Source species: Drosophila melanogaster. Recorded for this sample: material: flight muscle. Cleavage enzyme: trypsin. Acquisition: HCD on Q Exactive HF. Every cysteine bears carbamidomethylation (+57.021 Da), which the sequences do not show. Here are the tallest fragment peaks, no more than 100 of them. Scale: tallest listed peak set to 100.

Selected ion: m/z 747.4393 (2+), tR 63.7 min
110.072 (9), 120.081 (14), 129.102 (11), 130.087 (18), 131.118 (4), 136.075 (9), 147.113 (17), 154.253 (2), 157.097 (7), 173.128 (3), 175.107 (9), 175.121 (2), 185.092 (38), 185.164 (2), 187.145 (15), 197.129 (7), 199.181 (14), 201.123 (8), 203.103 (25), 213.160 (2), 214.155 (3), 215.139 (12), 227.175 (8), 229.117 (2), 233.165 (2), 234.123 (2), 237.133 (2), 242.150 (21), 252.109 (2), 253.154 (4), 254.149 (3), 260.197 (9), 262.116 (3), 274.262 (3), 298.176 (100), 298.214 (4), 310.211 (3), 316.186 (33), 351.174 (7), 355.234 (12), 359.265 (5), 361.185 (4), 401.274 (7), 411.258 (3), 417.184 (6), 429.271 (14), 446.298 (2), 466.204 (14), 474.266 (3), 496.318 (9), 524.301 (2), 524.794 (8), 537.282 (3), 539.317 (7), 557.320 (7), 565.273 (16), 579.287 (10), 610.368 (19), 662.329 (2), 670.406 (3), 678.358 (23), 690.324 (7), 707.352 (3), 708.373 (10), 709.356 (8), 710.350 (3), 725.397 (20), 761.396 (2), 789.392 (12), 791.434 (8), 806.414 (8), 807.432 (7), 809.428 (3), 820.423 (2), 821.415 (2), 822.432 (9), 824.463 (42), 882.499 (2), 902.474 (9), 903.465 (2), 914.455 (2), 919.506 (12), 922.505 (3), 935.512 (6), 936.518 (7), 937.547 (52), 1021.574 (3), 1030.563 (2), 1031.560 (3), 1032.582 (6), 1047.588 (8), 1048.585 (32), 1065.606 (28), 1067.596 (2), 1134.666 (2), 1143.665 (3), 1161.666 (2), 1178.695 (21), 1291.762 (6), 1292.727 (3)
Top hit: TTLLQIVDNHVIK
Probability correct: 99%
Formula: C67H116N18O20 | Theoretical neutral mass: 1492.8613 Da | Share of listed intensity explained: 69% | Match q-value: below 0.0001 | Protein: Large ribosomal subunit protein uL3m (mRpL3, Q9VXQ0) | Taxon: Drosophila melanogaster
Peak labels: b3-H2O (298.176), y8 (937.547), y7 (824.463), b2-H2O (185.092), b3 (316.186), y9-NH3 (1048.585), y9 (1065.606), b2 (203.103), int. LQ (242.150), y10 (1178.695), y6 (725.397), y5 (610.368), y1-NH3 (130.087), y1 (147.113), int. TL-CO (187.145), int. VDNH (466.204), b4 (429.271), int. LL-CO (199.181), int. LLQ (355.234), int. TL (215.139), y1-H2O (129.102), y6-NH3 (708.373), y2 (260.197), immonium H (110.072), a2 (175.107), y9-NH3++ (524.794), int. LL (227.175), y9-H2O (1047.588), int. TL-H2O (197.129), y7-NH3 (807.432), a4 (401.274), b5-H2O (539.317), y11 (1291.762), y3 (359.265), int. LQ-CO (214.155), b4-H2O (411.258), int. IV-CO (185.164), y10-NH3 (1161.666), int. NH (252.109), int. HV (237.133), int. IV (213.160), y9-H2O++ (524.301)